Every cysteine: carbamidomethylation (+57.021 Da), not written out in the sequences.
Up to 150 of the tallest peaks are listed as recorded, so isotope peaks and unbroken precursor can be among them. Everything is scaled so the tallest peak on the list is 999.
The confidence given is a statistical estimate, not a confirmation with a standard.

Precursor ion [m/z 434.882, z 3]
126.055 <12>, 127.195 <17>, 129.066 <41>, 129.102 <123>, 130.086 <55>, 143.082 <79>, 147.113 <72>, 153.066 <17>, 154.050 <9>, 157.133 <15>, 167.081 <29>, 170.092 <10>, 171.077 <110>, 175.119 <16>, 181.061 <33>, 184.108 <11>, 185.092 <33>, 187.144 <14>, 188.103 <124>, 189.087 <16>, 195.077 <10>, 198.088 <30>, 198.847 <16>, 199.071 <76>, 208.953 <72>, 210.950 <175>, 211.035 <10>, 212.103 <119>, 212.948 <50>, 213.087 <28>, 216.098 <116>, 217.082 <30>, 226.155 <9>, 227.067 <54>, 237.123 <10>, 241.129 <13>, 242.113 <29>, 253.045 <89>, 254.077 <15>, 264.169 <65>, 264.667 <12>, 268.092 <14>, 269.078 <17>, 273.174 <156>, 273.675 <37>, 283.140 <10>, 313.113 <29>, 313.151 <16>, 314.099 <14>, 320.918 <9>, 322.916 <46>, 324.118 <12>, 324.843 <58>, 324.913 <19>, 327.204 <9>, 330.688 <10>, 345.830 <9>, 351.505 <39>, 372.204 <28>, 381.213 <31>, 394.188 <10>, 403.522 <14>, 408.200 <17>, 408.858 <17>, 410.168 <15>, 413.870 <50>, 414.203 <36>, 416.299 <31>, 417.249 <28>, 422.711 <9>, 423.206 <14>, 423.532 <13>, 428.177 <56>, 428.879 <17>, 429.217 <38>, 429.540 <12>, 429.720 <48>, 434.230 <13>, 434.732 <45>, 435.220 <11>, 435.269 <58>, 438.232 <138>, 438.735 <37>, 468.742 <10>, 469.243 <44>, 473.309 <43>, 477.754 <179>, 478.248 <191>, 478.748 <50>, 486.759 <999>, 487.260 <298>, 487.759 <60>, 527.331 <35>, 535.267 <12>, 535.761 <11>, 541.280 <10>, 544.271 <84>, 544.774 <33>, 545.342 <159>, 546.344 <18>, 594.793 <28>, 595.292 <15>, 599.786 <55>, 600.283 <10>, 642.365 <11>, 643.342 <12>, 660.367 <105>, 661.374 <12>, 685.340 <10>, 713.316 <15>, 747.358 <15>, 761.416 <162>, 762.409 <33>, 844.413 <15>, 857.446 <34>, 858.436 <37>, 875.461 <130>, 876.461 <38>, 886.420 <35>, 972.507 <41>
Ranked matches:
1) NTDPNTDERLK: very high, 99%
Molecular formula: C52H87N17O22; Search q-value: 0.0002; From protein: Chloride intracellular channel protein 1 (Clic1, A0A2B4T1K4); Protein's organism: Stylophora pistillata; Neutral mass: 1301.624 Da; Order not fixed by the main ion series: R9-L10
Fragment matches: y_8++ 486.759 | y_8++ isotope 487.260 | y_8-NH3++ 478.248 | y_8-H2O++ 477.754 | y_6 761.416 | y_4 545.342 | y_4++ 273.174 | y_7++ 438.232 | y_7 875.461 | a_2 188.103 | y_1-H2O 129.102 | internal-PN 212.103 | b_2 216.098 | y_5 660.367 | y_9++ 544.271 | b_2-NH3 199.071 | y_1 147.113 | y_4-H2O++ 264.169 | y_8++ 2nd isotope 487.759 | y_8+++ 324.843 | b_4 428.177 | y_1-NH3 130.086 | y_8-NH3++ isotope 478.748 | y_7-NH3++ 429.720 | y_8 972.507 | y_7 isotope 876.461 | y_7-NH3 858.436 | y_7++ isotope 438.735 | y_4++ isotope 273.675 | y_4-H2O 527.331 | y_7-H2O 857.446 | y_9++ isotope 544.774 | internal-DP-CO 185.092 | y_6++ 381.213 | y_3 416.299 | b_2-H2O 198.088 | internal-TD 217.082 | b_3-H2O 313.113 | y_10++ 594.793 | internal-DP 213.087 | y_6-H2O++ 372.204 | y_4 isotope 546.344 | precursor-H2O+++ 428.879 | internal-PNT 313.151 | internal-TD-CO 189.087 | y_10++ isotope 595.292 | internal-PNTDER 713.316 | b_4-H2O 410.168 | b_3-NH3 314.099 | y_5 isotope 661.374 | y_9-H2O++ 535.267 | y_5-NH3 643.342 | internal-PN-CO 184.108 | y_9-NH3++ 535.761 | y_5-H2O 642.365 | y_5++ 330.688

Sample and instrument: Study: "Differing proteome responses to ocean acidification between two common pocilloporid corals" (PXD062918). Taxonomy: Stylophora pistillata. The study asks how two pocilloporid corals, Stylophora pistillata and Pocillopora damicornis, adjust their proteomes to ocean acidification. Colonies were kept for about two months in seawater at control (~480 ppm), moderate (~940 ppm) or high (~2800 ppm) pCO2, and whole-body tissue was analysed by label-free quantitative proteomics with three or more replicates per species and treatment. Experimental condition: material: whole body tissue; treatment: seawater pCO2 ~480 ppm (control); time: 62 days; medium: seawater at 28 C; method: Q Exactive HF, label-free. Enzymatic digestion was performed using trypsin. MS/MS fragmentation: HCD.